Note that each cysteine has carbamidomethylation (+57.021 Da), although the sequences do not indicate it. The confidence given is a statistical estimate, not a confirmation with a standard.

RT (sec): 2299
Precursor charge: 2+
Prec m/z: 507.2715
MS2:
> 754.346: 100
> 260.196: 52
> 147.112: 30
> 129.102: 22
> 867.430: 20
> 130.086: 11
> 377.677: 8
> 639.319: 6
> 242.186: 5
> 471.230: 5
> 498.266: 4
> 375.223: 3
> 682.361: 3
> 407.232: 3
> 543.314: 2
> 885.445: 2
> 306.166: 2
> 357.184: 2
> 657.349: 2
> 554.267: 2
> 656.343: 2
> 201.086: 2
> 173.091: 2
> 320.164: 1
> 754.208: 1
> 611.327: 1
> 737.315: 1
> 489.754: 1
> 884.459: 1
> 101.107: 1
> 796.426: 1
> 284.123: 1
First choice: AERNPADLK (confidence 99%)
Calculated monoisotopic mass: 1012.5302 Da; Matched intensity: 95%; Bonds covered: 6 of 8; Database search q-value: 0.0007; Precursor neutral mass: 1012.528 Da
Ion assignments: b7 (754.35), y2 (260.20), y1 (147.11), y1-H2O (129.10), b8 (867.43), y1-NH3 (130.09), b7++ (377.68), b6 (639.32), y2-H2O (242.19), b4 (471.23), prec-H2O++ (498.27), y3 (375.22), y7++ (407.23), y5 (543.31), b3 (357.18), y6 (657.35), b2 (201.09), a2 (173.09), b6++ (320.16), a6 (611.33), b7-NH3 (737.32), immonium K (101.11), y7-NH3 (796.43), internal PAD (284.12)

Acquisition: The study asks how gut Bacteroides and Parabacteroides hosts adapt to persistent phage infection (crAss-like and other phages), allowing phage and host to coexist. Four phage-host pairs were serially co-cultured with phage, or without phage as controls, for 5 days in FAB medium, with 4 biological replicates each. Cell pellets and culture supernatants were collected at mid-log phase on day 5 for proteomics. Protease for the digest: trypsin. Peptides were fragmented with HCD and the spectra were recorded on Orbitrap Exploris 480.